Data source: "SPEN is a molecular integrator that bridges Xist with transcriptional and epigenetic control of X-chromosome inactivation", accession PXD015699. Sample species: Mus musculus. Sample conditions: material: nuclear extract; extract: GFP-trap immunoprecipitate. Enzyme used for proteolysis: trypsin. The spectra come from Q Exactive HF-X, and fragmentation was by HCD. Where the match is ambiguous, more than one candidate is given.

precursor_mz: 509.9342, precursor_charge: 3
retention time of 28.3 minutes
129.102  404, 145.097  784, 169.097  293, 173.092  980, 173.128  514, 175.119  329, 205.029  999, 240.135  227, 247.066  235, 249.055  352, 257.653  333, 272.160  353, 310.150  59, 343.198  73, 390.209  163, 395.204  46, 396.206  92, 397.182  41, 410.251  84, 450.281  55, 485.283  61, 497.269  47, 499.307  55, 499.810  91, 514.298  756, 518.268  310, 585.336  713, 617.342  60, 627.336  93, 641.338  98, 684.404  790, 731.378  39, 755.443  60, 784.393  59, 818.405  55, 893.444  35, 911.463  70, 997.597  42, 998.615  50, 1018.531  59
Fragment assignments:
a2	173.13
y1	175.12
y4	518.27
y3	390.21
b9	911.46
y5	617.34
y9	1018.53
y7	818.41
y6	731.38
b9-H2O	893.44
Assignment: SLTAHSISNVQQSR, 99%
Modifications: none
Elemental formula: C62H106N22O23
Calculated monoisotopic mass: 1526.7801 Da
Precursor error: +0.4 ppm
Cleavages seen: 7 of 13
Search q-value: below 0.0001
Protein match: Spermatogenesis-associated serine-rich protein 2 (Spats2, Q8K1N4)
Taxon: Mus musculus
Stretches of unproven order: S1-H5, S6-I7, Q12-S13